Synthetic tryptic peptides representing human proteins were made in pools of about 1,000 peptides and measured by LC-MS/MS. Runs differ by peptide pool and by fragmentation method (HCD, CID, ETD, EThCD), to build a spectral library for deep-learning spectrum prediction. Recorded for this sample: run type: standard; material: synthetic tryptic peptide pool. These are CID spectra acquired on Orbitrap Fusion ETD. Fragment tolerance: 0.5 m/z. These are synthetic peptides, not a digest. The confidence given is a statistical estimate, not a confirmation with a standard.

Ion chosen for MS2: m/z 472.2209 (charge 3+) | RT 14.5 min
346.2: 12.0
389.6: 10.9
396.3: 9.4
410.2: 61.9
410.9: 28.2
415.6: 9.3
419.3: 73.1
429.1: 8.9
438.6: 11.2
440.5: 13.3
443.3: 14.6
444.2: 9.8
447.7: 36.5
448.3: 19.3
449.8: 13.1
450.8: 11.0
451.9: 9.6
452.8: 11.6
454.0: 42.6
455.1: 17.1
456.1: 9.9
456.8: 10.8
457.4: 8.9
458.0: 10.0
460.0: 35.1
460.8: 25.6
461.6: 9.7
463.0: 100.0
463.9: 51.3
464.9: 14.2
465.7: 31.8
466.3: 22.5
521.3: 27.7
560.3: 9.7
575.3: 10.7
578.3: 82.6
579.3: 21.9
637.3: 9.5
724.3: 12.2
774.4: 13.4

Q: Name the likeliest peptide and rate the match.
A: AHSDPESLGGTDTK
Chance of being right: 0.99
Competing matches: n/a

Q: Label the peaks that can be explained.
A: y5 (521.3), y6 (578.3), y9 2+ (454.0), b7 (724.3), b8 2+ (419.3), b9 2+ (447.7), b8-H2O 2+ (410.2), y7 2+ or y3-NH3 (346.2), y11 2+ or y6-H2O (560.3), precursor-H2O 3+ (466.3), y6 13C (579.3)

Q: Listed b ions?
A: b7, b8 and b9.